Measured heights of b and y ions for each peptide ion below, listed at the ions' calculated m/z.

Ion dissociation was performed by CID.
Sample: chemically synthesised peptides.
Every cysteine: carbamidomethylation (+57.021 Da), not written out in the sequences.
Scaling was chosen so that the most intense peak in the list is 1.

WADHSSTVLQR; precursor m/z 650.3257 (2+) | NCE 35
258.124,0.029 (b2)
299.124,0.004 (b5^2)
303.178,0.054 (y2)
308.692,0.005 (y5^2)
342.640,0.002 (b6^2)
352.208,0.033 (y6^2)
373.151,0.059 (b3)
393.164,0.013 (b7^2)
416.262,0.183 (y3)
464.254,0.437 (y8^2)
499.241,0.012 (b9^2)
510.210,0.205 (b4)
515.330,0.104 (y4)
521.767,0.553 (y9^2)
557.286,0.294 (y10^2)
597.242,0.216 (b5)
616.378,0.157 (y5)
684.274,0.038 (b6)
703.410,0.571 (y6)
785.321,0.039 (b7)
790.442,1.000 (y7)
884.390,0.094 (b8)
927.501,0.373 (y8)
997.474,0.084 (b9)
1042.528,0.242 (y9)
1113.565,0.047 (y10)
1125.532,0.096 (b10)

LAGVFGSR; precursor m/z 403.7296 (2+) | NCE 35
175.119,0.017 (y1)
185.128,0.375 (b2)
242.150,0.072 (b3)
262.151,0.014 (y2)
283.158,0.001 (y5^2)
311.669,0.017 (y6^2)
319.172,0.225 (y3)
341.218,0.503 (b4)
347.188,0.026 (y7^2)
466.241,0.982 (y4)
488.287,0.152 (b5)
545.308,0.014 (b6)
565.309,0.048 (y5)
622.331,1.000 (y6)
632.340,0.007 (b7)
693.368,0.096 (y7)

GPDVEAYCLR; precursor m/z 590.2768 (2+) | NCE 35
175.119,0.018 (y1)
270.108,0.253 (b3)
288.203,0.049 (y2)
369.177,0.219 (b4)
406.192,0.004 (y6^2)
448.234,0.282 (y3)
455.726,0.005 (y7^2)
498.219,0.188 (b5)
513.240,0.005 (y8^2)
561.766,0.057 (y9^2)
569.257,0.196 (b6)
611.297,0.497 (y4)
682.334,0.708 (y5)
732.320,0.116 (b7)
811.377,1.000 (y6)
892.351,0.035 (b8)
910.445,0.155 (y7)
1005.435,0.062 (b9)
1025.472,0.086 (y8)

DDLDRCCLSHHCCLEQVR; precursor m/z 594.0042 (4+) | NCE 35
175.119,0.018 (y1)
231.061,0.058 (b2)
266.148,0.011 (y4^2)
274.187,0.032 (y2)
308.140,0.007 (b5^2)
322.690,0.013 (y5^2)
344.145,0.023 (b3)
388.156,0.019 (b6^2)
402.246,0.141 (y3)
402.705,0.141 (y6^2)
413.522,0.021 (y9^3)
442.533,0.031 (y10^3)
459.172,0.052 (b4)
468.171,0.061 (b7^2)
470.528,0.037 (b11^3)
480.227,0.069 (y11^3)
482.721,0.171 (y7^2)
524.713,0.098 (b8^2)
531.289,0.332 (y4)
533.571,0.076 (y12^3)
551.250,0.175 (y8^2)
568.229,0.274 (b9^2)
577.215,0.311 (b13^3)
586.915,0.068 (y13^3)
614.909,0.038 (b14^3)
615.273,0.070 (b5)
619.779,0.127 (y9^2)
638.948,0.269 (y14^3)
644.373,0.159 (y5)
663.296,0.434 (y10^2)
677.291,1.000 (y15^3)
700.610,0.065 (b16^3)
705.288,0.209 (b11^2)
714.985,0.981 (y16^3)
719.838,0.166 (y11^2)
733.633,0.056 (b17^3)
753.328,0.075 (y17^3)
775.304,0.039 (b6)
785.303,0.054 (b12^2)
799.853,0.072 (y12^2)
804.403,0.081 (y6)
865.319,0.071 (b13^2)
921.861,0.021 (b14^2)
935.335,0.035 (b7)
964.434,0.038 (y7)
986.382,0.015 (b15^2)
1015.432,0.003 (y15^2)
1048.419,0.011 (b8)
1099.945,0.001 (b17^2)
1101.493,0.018 (y8)
1129.488,0.001 (y17^2)
1135.451,0.007 (b9)
1238.552,0.001 (y9)
1272.510,0.009 (b10)

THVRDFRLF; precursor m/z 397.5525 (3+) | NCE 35
120.061,0.043 (b2^2)
166.086,0.089 (y1)
218.139,0.001 (y3^2)
239.114,0.219 (b2)
247.645,0.020 (b4^2)
279.170,0.008 (y2)
291.674,0.004 (y4^2)
305.159,0.045 (b5^2)
338.182,0.030 (b3)
427.238,0.091 (y6^2)
435.271,0.019 (y3)
456.744,0.033 (b7^2)
476.772,1.000 (y7^2)
494.283,0.006 (b4)
513.286,0.076 (b8^2)
545.301,0.245 (y8^2)
582.340,0.046 (y4)
609.310,0.017 (b5)
697.367,0.013 (y5)
756.379,0.001 (b6)
853.468,0.001 (y6)

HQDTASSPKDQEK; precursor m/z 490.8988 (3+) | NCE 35
147.113,0.006 (y1)
191.079,0.011 (b3^2)
266.125,0.024 (b2)
324.172,0.024 (y5^2)
364.154,0.003 (b7^2)
372.698,0.067 (y6^2)
381.152,0.007 (b3)
404.214,0.043 (y3)
412.680,1.000 (b8^2)
416.214,0.045 (y7^2)
459.730,0.009 (y8^2)
476.728,0.027 (b9^2)
495.249,0.006 (y9^2)
519.241,0.016 (y4)
534.241,0.059 (b10^2)
545.772,0.035 (y10^2)
553.237,0.023 (b5)
598.271,0.025 (b11^2)
603.286,0.058 (y11^2)
640.269,0.008 (b6)
647.336,0.003 (y5)
667.315,0.094 (y12^2)
727.301,0.023 (b7)
744.389,0.021 (y6)
831.421,0.009 (y7)
918.453,0.008 (y8)
989.490,0.002 (y9)
1090.537,0.004 (y10)

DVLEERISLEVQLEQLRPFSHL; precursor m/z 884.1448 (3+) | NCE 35
252.134,0.001 (y4^2)
269.161,0.027 (y2)
328.187,0.009 (b3)
356.193,0.029 (y3)
378.711,0.011 (y6^2)
428.232,0.002 (b7^2)
435.253,0.008 (y7^2)
457.229,0.016 (b4)
471.748,0.014 (b8^2)
499.283,0.041 (y8^2)
503.261,0.011 (y4)
528.290,0.018 (b9^2)
563.804,0.038 (y9^2)
586.272,0.016 (b5)
592.812,0.066 (b10^2)
600.314,0.251 (y5)
620.346,0.022 (y10^2)
642.346,0.047 (b11^2)
684.375,0.038 (y11^2)
706.375,0.043 (b12^2)
733.909,0.052 (y12^2)
742.373,0.050 (b6)
756.415,0.172 (y6)
762.917,0.081 (b13^2)
798.431,0.030 (y13^2)
827.438,0.052 (b14^2)
854.973,0.018 (y14^2)
855.457,0.099 (b7)
869.499,0.146 (y7)
891.468,0.007 (b15^2)
898.489,0.012 (y15^2)
942.489,0.058 (b8)
948.010,0.049 (b16^2)
955.031,0.028 (y16^2)
997.558,0.135 (y8)
1026.060,1.000 (b17^2)
1033.081,0.065 (y17^2)
1055.573,0.100 (b9)
1074.587,0.018 (b18^2)
1097.603,0.039 (y18^2)
1126.600,0.181 (y9)
1148.121,0.277 (b19^2)
1162.124,0.048 (y19^2)
1184.616,0.271 (b10)
1191.637,0.557 (b20^2)
1218.666,0.038 (y20^2)
1239.684,0.121 (y10)
1260.166,0.055 (b21^2)
1283.684,0.137 (b11)
1367.743,0.030 (y11)
1411.743,0.082 (b12)
1466.811,0.011 (y12)
1524.827,0.022 (b13)
1595.854,0.003 (y13)
1653.869,0.033 (b14)
1708.938,0.001 (y14)
1781.928,0.004 (b15)
1795.970,0.001 (y15)
1895.012,0.007 (b16)

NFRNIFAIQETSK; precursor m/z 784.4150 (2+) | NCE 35
234.145,0.034 (y2)
262.119,0.008 (b2)
335.193,0.132 (y3)
353.193,0.004 (y6^2)
388.711,0.001 (y7^2)
396.711,0.001 (b6^2)
418.220,0.042 (b3)
432.230,0.009 (b7^2)
462.245,0.004 (y8^2)
464.235,0.100 (y4)
488.772,0.032 (b8^2)
518.787,0.002 (y9^2)
532.263,0.053 (b4)
592.294,0.223 (y5)
617.322,0.092 (b10^2)
645.347,0.192 (b5)
653.859,0.071 (y11^2)
667.846,0.026 (b11^2)
705.378,0.182 (y6)
711.362,0.018 (b12^2)
727.394,0.057 (y12^2)
776.415,1.000 (y7)
792.415,0.164 (b6)
863.452,0.308 (b7)
923.483,0.172 (y8)
976.536,0.688 (b8)
1036.567,0.034 (y9)
1104.595,0.302 (b9)
1150.610,0.093 (y10)
1233.637,0.328 (b10)
1306.711,0.027 (y11)
1334.685,0.166 (b11)
1421.717,0.107 (b12)
1453.780,0.001 (y12)

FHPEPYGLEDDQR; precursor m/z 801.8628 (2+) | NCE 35
285.135,0.397 (b2)
303.178,0.078 (y2)
382.187,0.150 (b3)
386.177,0.008 (b6^2)
388.183,0.018 (y6^2)
414.687,0.018 (b7^2)
418.204,0.088 (y3)
471.229,0.016 (b8^2)
498.225,0.127 (y8^2)
511.230,0.108 (b4)
533.231,0.025 (y4)
593.264,0.012 (b10^2)
608.283,0.027 (b5)
611.273,0.022 (y10^2)
659.799,0.387 (y11^2)
662.274,0.036 (y5)
714.807,0.055 (b12^2)
728.329,0.210 (y12^2)
771.346,0.182 (b6)
775.358,0.075 (y6)
828.367,0.003 (b7)
832.380,0.034 (y7)
941.452,0.053 (b8)
995.443,0.018 (y8)
1070.494,0.074 (b9)
1092.496,0.255 (y9)
1185.521,0.047 (b10)
1221.538,0.022 (y10)
1300.548,0.122 (b11)
1318.591,1.000 (y11)
1428.607,0.547 (b12)
1455.650,0.030 (y12)

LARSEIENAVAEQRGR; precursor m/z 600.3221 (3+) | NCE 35
171.118,0.003 (b3^2)
175.119,0.027 (y1)
185.128,0.022 (b2)
194.624,0.007 (y3^2)
214.634,0.010 (b4^2)
232.140,0.091 (y2)
258.654,0.490 (y4^2)
279.156,0.009 (b5^2)
323.175,0.032 (y5^2)
341.230,0.125 (b3)
388.242,0.018 (y3)
400.219,0.073 (b7^2)
428.262,0.064 (b4)
443.746,0.104 (y8^2)
457.241,0.202 (b8^2)
492.759,0.470 (b9^2)
500.768,0.938 (y9^2)
516.300,0.099 (y4)
542.293,0.075 (b10^2)
557.304,0.339 (b5)
565.289,0.083 (y10^2)
577.812,0.015 (b11^2)
621.831,0.407 (y11^2)
642.333,0.027 (b12^2)
645.343,0.076 (y5)
670.388,0.238 (b6)
686.352,0.310 (y12^2)
716.380,0.239 (y6)
729.868,0.759 (y13^2)
784.413,0.241 (b14^2)
799.431,1.000 (b7)
807.919,0.026 (y14^2)
812.924,0.343 (b15^2)
815.448,0.068 (y7)
843.438,0.014 (y15^2)
886.485,0.021 (y8)
913.474,0.186 (b8)
984.511,0.469 (b9)
1000.528,0.013 (y9)
1083.579,0.085 (b10)
1129.571,0.002 (y10)
1154.616,0.042 (b11)
1242.655,0.001 (y11)
1283.659,0.253 (b12)
1411.718,0.008 (b13)
1458.729,0.001 (y13)